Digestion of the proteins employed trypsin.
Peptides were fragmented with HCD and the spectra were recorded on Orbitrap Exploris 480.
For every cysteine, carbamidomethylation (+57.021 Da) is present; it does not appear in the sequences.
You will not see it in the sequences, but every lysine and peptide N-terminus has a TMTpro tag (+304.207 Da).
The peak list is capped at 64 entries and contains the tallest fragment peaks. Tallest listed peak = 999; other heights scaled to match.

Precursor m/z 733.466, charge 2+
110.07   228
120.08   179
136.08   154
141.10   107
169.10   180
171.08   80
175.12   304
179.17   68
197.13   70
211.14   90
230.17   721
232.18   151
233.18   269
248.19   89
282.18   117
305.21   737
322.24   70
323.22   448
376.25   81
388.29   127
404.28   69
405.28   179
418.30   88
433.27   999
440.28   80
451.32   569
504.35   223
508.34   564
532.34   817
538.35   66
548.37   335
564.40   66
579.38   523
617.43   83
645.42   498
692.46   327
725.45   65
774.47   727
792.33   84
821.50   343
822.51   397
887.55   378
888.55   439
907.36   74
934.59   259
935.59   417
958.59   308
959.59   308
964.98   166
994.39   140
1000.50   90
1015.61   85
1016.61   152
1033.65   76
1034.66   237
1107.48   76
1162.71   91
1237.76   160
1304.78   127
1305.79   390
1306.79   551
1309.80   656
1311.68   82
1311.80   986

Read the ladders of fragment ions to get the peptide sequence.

The neutral mass of the precursor (m/z 733.466, 2+) is 1464.917 Da.

y series (read from the C-terminus; start 19.018, water plus a proton):
y1 451.32: +432.30 = K(+304.21)
y2 508.34: +57.02 = G
y3 579.38: +71.04 = A
y4 692.46: +113.08 = L/I
y5 821.50: +129.04 = E
y6 934.59: +113.09 = L/I
y7 1033.65: +99.06 = V
Gap between the last y ion and the whole peptide (MH+): 432.27 = Q with the terminal +304.21

b ions read from the N-terminal end; the starting point is a proton (1.007):
b1 433.27: +432.26 = Q with the terminal +304.21
b2 532.34: +99.07 = V
b3 645.42: +113.08 = L/I
b4 774.47: +129.05 = E
b5 887.55: +113.08 = L/I
b6 958.59: +71.04 = A
b7 1015.61: +57.02 = G
What is left from the last b ion to MH+ less water: 432.30 = K(+304.21)

The spectrum is assigned to QVIELAGK, calculated mass 1464.916 Da. The mass differences alone cannot distinguish L from I.

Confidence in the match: firm, 99%
Peak identities: {"whole tag": 305.21, "a1": 405.28, "b1": 433.27, "y1": 451.32, "a2": 504.35, "y2": 508.34, "b2": 532.34, "y3": 579.38, "a3": 617.43, "b3": 645.42, "y4": 692.46, "b4": 774.47, "y5": 821.50, "b5": 887.55, "y6": 934.59, "b6": 958.59, "b6+i": 959.59, "b7": 1015.61, "y7": 1033.65}